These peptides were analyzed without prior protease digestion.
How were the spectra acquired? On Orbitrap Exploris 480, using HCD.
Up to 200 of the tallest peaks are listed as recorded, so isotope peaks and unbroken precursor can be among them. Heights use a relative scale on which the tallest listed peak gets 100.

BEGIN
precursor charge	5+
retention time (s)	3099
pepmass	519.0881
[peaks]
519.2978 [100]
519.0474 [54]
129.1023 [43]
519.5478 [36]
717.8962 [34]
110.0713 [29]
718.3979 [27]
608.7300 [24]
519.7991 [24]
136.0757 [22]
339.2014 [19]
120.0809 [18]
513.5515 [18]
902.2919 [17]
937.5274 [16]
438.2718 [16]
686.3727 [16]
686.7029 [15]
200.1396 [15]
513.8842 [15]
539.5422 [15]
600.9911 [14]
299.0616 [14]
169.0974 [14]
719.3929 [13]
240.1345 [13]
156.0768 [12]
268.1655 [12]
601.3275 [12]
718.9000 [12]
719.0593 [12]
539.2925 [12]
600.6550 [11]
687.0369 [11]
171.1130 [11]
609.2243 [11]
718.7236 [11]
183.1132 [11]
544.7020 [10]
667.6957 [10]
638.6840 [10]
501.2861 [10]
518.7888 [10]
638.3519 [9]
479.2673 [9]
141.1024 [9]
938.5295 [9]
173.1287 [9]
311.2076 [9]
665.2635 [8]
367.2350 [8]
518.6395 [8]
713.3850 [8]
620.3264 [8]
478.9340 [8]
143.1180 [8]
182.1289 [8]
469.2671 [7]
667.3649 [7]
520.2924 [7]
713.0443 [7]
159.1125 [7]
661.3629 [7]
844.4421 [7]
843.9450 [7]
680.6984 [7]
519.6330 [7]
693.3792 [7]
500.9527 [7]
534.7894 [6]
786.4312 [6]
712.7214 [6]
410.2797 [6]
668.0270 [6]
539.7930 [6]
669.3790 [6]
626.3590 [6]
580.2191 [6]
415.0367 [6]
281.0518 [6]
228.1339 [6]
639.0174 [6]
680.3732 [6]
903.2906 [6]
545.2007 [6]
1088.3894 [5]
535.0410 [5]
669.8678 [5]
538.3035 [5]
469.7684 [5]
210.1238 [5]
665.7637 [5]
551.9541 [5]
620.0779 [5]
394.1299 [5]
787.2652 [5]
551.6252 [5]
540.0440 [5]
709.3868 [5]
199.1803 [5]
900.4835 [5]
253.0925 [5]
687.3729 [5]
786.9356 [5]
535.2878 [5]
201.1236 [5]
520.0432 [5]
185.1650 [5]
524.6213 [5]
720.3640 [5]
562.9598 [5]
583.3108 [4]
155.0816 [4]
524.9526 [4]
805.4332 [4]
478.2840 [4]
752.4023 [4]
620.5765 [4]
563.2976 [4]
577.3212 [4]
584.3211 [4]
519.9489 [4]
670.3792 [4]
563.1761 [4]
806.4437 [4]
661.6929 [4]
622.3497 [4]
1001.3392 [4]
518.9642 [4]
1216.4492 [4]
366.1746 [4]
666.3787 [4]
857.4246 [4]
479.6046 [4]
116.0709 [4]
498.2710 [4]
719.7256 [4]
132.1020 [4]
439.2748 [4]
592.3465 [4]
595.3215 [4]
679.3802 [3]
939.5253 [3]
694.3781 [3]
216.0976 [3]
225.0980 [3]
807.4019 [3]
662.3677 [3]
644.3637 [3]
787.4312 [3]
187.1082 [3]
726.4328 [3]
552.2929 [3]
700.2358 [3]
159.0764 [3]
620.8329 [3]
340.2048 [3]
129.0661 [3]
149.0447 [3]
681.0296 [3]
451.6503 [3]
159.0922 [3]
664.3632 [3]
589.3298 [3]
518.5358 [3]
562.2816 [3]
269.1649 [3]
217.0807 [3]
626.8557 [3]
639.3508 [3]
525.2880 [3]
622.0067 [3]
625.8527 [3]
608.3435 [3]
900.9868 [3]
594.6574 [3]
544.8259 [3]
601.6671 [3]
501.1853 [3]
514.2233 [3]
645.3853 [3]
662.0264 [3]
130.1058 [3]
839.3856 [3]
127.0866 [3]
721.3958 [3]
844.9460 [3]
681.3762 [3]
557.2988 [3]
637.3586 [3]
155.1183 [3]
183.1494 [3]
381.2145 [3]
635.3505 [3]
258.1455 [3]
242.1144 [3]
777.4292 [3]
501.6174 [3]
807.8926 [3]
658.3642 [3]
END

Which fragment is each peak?
726.4328 = y5+; 937.5274 = y7+ +PN; 469.2671 = y7++; 625.8527 = y10++ +GQK; 669.3790 = y11++ +S; 717.8962 = y12++ +P; 478.9340 = y12+++; 786.4312 = y13++ +H; 524.6213 = y13+++; 843.9450 = y14++ +D; 562.9598 = y14+++; 900.4835 = y15++ +I; 600.6550 = y15+++; 638.3519 = y16+++ +L; 667.3649 = y17+++ +S; 686.3727 = y18+++ +G; 718.7236 = y19+++ +P; 169.0974 = b2+ +AP; 240.1345 = b3+ +A; 339.2014 = b4+ +V; 438.2718 = b5+ +V; 592.3465 = b7+ +PG; 679.3802 = b8+ +S; 709.3868 = y12-NH3++; 777.4292 = y13-H2O++; 661.3629 = b8-H2O+; 141.1024 = a2+; 311.2076 = a4+; 410.2797 = a5+; 242.1144 = int. PGS; 258.1455 = int. GSL; 268.1655 = int. PAV; 367.2350 = int. PAVV; 498.2710 = int. PSGQK; 583.3108 = int. PGSLID; 595.3215 = int. PSGQKP; 110.0713 = immonium H; 120.0809 = immonium F; 136.0757 = immonium Y; 340.2048 = b4+ iso1; 439.2748 = b5+ iso1; 469.7684 = y7++ iso1; 479.2673 = y12+++ iso1; 479.6046 = y12+++ iso2; 524.9526 = y13+++ iso1; 525.2880 = y13+++ iso2; 563.2976 = y14+++ iso1; 600.9911 = y15+++ iso1; 601.3275 = y15+++ iso2; 601.6671 = y15+++ iso3; 638.6840 = y16+++ iso1; 639.0174 = y16+++ iso2; 639.3508 = y16+++ iso3; 662.3677 = b8-H2O+ iso1; 667.6957 = y17+++ iso1; 668.0270 = y17+++ iso2; 686.7029 = y18+++ iso1; 687.0369 = y18+++ iso2; 687.3729 = y18+++ iso3; 718.3979 = y12++ iso1; 718.9000 = y12++ iso2; 719.0593 = y19+++ iso1; 719.3929 = y19+++ iso2; 719.7256 = y19+++ iso3; 786.9356 = y13++ iso1; 787.4312 = y13++ iso2; 844.4421 = y14++ iso1; 844.9460 = y14++ iso2; 900.9868 = y15++ iso1; 938.5295 = y7+ iso1; 939.5253 = y7+ iso2

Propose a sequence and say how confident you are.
{"APAVVPGSLIDHPSGQKPNYIKRF": 0.99}

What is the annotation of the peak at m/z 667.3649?
At m/z 667.3649 the ion is y17+++, which denotes the last 17 residues (SLIDHPSGQKPNYIKRF), charge 3+.

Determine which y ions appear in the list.
y5, y7, y10, y11, y12, y13, y14, y15, y16, y17, y18 and y19.